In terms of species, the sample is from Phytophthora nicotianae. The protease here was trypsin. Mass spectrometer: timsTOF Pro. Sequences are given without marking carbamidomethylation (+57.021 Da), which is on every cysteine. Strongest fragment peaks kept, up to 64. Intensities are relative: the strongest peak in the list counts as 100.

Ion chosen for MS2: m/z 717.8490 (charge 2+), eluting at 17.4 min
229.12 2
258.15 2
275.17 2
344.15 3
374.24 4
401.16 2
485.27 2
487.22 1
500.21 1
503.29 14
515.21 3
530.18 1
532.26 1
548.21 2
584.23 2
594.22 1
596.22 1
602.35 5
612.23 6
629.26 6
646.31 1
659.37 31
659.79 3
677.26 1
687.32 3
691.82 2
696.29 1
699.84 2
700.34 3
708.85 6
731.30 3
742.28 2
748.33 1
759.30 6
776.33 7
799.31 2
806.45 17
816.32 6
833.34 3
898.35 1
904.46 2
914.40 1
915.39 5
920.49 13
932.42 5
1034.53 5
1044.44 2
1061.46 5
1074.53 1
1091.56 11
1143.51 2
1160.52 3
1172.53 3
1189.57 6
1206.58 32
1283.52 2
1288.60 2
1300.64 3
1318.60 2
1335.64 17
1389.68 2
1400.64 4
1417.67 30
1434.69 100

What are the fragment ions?
275.17 [y2], 374.24 [y3], 503.29 [y4], 602.35 [y5], 659.37 [y6], 806.45 [y7], 920.49 [y8], 1034.53 [y9], 1091.56 [y10], 1206.58 [y11], 1335.64 [y12], 229.12 [b2], 344.15 [b3], 401.16 [b4], 515.21 [b5], 629.26 [b6], 776.33 [b7], 833.34 [b8], 932.42 [b9], 1061.46 [b10], 1160.52 [b11], 1288.60 [b12], 258.15 [y2-17], 485.27 [y4-18], 1074.53 [y10-17], 1189.57 [y11-17], 1318.60 [y12-17], 659.79 [y12-17(2+)], 612.23 [b6-17], 759.30 [b7-17], 816.32 [b8-17], 914.40 [b9-18], 915.39 [b9-17], 1044.44 [b10-17], 1143.51 [b11-17], 748.33 [a7], 708.85 [precursor-18(2+)], 1434.69 [precursor]

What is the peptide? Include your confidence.
VEDGNNFGVEVQK
Estimated confidence: 99%

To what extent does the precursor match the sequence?
Compared with the calculated m/z (717.8466), the error amounts to +3.3 ppm.

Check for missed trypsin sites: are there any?
Missed cleavages: none.

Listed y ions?
y2, y3, y4, y5, y6, y7, y8, y9, y10, y11 and y12.